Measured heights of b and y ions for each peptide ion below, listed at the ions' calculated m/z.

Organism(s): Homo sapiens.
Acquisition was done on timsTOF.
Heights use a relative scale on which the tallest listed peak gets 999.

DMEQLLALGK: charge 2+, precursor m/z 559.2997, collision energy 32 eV
mz 204.13 intensity 655 [y2]
mz 317.22 intensity 999 [y3]
mz 388.26 intensity 418 [y4]
mz 730.34 intensity 475 [b6]
mz 801.38 intensity 876 [b7]
mz 914.47 intensity 500 [b8]

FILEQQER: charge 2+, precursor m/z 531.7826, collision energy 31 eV
mz 261.16 intensity 320 [b2]
mz 304.16 intensity 312 [y2]
mz 432.22 intensity 683 [y3]
mz 560.28 intensity 320 [y4]
mz 631.34 intensity 197 [b5]
mz 689.32 intensity 466 [y5]
mz 802.41 intensity 999 [y6]
mz 915.49 intensity 217 [y7]

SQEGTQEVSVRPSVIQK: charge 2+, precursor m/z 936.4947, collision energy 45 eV
mz 388.26 intensity 858 [y3]
mz 503.21 intensity 999 [b5]
mz 671.41 intensity 704 [y6]
mz 760.31 intensity 871 [b7]
mz 859.38 intensity 435 [b8]
mz 1013.61 intensity 794 [y9]
mz 1527.85 intensity 333 [y14]

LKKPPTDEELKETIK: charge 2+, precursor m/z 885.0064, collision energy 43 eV
mz 242.19 intensity 712 [b2]
mz 361.24 intensity 999 [y3]
mz 370.28 intensity 539 [b3]
mz 467.33 intensity 941 [b4]
mz 780.46 intensity 735 [b7]
mz 989.55 intensity 838 [y8]
mz 1038.55 intensity 218 [b9]
mz 1399.73 intensity 678 [y12]

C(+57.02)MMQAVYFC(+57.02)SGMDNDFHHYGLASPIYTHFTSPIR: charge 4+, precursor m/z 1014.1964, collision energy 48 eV
mz 292.08 intensity 810 [b2]
mz 385.26 intensity 544 [y3]
mz 423.12 intensity 988 [b3]
mz 429.24 intensity 655 [y7++]
mz 551.18 intensity 344 [b4]
mz 573.34 intensity 666 [y5]
mz 622.21 intensity 699 [b5]
mz 720.40 intensity 366 [y6]
mz 721.28 intensity 921 [b6]
mz 884.35 intensity 400 [b7]
mz 911.98 intensity 644 [y16++]
mz 958.51 intensity 355 [y8]
mz 1237.11 intensity 333 [y21++]
mz 1388.65 intensity 233 [y24++]
mz 1512.18 intensity 999 [y26++]

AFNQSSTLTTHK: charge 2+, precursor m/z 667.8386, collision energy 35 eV
mz 385.22 intensity 999 [y3]
mz 486.27 intensity 697 [y4]
mz 599.35 intensity 841 [y5]
mz 700.40 intensity 644 [y6]
mz 787.43 intensity 592 [y7]
mz 874.46 intensity 933 [y8]
mz 1116.56 intensity 999 [y10]

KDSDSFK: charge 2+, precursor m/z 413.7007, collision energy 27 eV
mz 294.18 intensity 741 [y2]
mz 446.19 intensity 945 [b4]
mz 496.24 intensity 795 [y4]
mz 533.22 intensity 107 [b5]
mz 583.27 intensity 870 [y5]
mz 680.29 intensity 719 [b6]
mz 698.30 intensity 999 [y6]

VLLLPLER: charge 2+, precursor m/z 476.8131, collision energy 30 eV
mz 213.16 intensity 376 [b2]
mz 304.16 intensity 196 [y2]
mz 326.24 intensity 337 [b3]
mz 417.25 intensity 471 [y3]
mz 514.30 intensity 769 [y4]
mz 627.38 intensity 887 [y5]
mz 740.47 intensity 999 [y6]
mz 853.55 intensity 264 [y7]

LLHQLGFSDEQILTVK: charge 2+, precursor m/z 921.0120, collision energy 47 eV
mz 364.23 intensity 154 [b3]
mz 460.31 intensity 369 [y4]
mz 492.29 intensity 583 [b4]
mz 605.38 intensity 409 [b5]
mz 662.40 intensity 838 [b6]
mz 701.46 intensity 235 [y6]
mz 809.47 intensity 999 [b7]
mz 830.50 intensity 362 [y7]
mz 896.50 intensity 134 [b8]
mz 945.53 intensity 563 [y8]
mz 1032.56 intensity 530 [y9]
mz 1179.63 intensity 268 [y10]
mz 1236.65 intensity 174 [y11]
mz 1268.63 intensity 570 [b11]
mz 1349.73 intensity 543 [y12]
mz 1381.71 intensity 148 [b12]

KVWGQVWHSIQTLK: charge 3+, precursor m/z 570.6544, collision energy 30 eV
mz 511.27 intensity 666 [b8++]
mz 599.33 intensity 495 [b5]
mz 602.39 intensity 477 [y5]
mz 648.86 intensity 801 [y11++]
mz 689.42 intensity 747 [y6]
mz 698.40 intensity 306 [b6]
mz 741.90 intensity 504 [y12++]
mz 791.43 intensity 441 [y13++]
mz 826.48 intensity 396 [y7]
mz 884.48 intensity 540 [b7]
mz 1012.56 intensity 999 [y8]

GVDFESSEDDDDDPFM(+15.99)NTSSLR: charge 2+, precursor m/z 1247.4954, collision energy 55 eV
mz 462.27 intensity 764 [y4]
mz 548.24 intensity 372 [b5]
mz 563.31 intensity 999 [y5]
mz 635.27 intensity 382 [b6]
mz 677.36 intensity 500 [y6]
mz 722.30 intensity 548 [b7]
mz 824.39 intensity 646 [y7]
mz 851.34 intensity 215 [b8]
mz 971.46 intensity 235 [y8]
mz 1068.51 intensity 490 [y9]
mz 1183.54 intensity 323 [y10]
mz 1298.57 intensity 323 [y11]
mz 1426.48 intensity 206 [b13]
mz 1528.62 intensity 88 [y13]
mz 1643.65 intensity 617 [y14]